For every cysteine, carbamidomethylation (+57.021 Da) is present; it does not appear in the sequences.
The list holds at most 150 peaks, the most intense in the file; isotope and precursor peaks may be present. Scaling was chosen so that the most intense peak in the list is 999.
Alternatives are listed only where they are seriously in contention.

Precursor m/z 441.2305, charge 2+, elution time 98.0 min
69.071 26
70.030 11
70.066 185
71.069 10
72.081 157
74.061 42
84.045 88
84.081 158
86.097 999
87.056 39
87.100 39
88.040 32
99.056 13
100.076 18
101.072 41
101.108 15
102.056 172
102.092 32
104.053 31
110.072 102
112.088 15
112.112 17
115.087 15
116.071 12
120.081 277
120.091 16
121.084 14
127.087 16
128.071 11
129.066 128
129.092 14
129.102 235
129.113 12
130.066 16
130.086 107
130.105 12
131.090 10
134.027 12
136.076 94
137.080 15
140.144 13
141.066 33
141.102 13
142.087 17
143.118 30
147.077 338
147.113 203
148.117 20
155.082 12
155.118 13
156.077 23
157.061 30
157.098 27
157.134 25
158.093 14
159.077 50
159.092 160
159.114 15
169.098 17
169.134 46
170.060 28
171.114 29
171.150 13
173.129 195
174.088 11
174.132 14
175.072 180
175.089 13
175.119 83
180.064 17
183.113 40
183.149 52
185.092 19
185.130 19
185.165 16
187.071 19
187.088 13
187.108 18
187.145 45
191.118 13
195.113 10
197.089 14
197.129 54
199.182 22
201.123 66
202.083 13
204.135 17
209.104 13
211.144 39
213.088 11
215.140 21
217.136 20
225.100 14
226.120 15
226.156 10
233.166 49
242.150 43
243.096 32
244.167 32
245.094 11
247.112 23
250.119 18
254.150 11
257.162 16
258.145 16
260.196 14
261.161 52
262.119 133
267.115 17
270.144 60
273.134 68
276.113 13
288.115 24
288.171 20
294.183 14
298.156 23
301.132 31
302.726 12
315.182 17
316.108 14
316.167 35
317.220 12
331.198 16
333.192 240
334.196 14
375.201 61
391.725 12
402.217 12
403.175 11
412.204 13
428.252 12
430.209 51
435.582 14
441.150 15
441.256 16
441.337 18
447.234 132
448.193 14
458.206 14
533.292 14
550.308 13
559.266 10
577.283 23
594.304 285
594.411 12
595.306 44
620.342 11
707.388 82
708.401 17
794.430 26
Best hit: SSIFNWK
Match probability: 99%
Mods: none
Explained intensity: 60%
Backbone bonds with an ion: 5 of 6
Source protein: Thioredoxin domain-containing protein (sco-1, Q17557)
Organism: Caenorhabditis elegans
Order not shown by the fragments: none
What each peak is: y1 = 147.113 | y2 = 333.192 | y3 = 447.234 | y4 = 594.304 | y5 = 707.388 | b2 = 175.072 | y1-18 = 129.102 | y1-17 = 130.086 | y2-18 = 315.182 | y2-17 = 316.167 | y3-17 = 430.209 | y4-17 = 577.283 | b2-18 = 157.061 | b3-18 = 270.144 | a2 = 147.077 | internal SI-28 = 173.129 | internal SI-18 = 183.113 | internal SI = 201.123 | internal IF-28 = 233.166 | internal IF = 261.161 | internal FN = 262.119 | internal NW-28 = 273.134 | internal NW = 301.132 | internal IFN = 375.201 | immonium K-17 = 84.081 | immonium L/I = 86.097 | immonium N = 87.056 | immonium K = 101.108 | immonium F = 120.081 | immonium W = 159.092 | immonium L/I 13C = 87.100 | immonium F 13C = 121.084 | y1-17 13C = 131.090 | y1 13C = 148.117 | internal SI-28 13C = 174.132 | y2 13C = 334.196 | y4 13C = 595.306

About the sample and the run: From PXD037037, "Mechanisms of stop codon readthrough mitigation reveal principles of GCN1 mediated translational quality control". Species listed for the study: Caenorhabditis elegans and Homo sapiens. The peptides come from proteins digested with trypsin. Measured on Q Exactive HF (HCD).